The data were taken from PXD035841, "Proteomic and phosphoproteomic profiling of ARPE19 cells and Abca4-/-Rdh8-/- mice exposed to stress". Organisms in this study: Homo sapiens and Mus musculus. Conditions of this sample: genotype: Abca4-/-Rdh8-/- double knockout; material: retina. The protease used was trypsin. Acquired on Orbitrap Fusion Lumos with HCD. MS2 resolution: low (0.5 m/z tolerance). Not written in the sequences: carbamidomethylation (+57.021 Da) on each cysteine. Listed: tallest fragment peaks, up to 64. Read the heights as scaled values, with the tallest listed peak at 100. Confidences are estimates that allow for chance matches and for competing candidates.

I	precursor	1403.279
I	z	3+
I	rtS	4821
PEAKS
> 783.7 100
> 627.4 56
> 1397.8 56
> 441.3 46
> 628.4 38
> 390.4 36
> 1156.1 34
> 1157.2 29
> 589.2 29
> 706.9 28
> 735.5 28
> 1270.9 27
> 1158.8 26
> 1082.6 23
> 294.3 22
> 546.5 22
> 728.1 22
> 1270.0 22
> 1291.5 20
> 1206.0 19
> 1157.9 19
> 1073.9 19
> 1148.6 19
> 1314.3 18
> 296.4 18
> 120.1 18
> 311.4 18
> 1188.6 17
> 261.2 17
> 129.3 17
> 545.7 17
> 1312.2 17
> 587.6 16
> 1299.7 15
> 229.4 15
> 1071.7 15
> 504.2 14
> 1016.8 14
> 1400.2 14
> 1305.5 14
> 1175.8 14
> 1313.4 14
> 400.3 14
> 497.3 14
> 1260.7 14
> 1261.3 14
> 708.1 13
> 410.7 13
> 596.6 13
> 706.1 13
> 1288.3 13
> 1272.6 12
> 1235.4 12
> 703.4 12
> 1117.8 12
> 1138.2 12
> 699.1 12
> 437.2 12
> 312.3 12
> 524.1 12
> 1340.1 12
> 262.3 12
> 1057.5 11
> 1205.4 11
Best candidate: no confident match
Observed mass: 4206.815 Da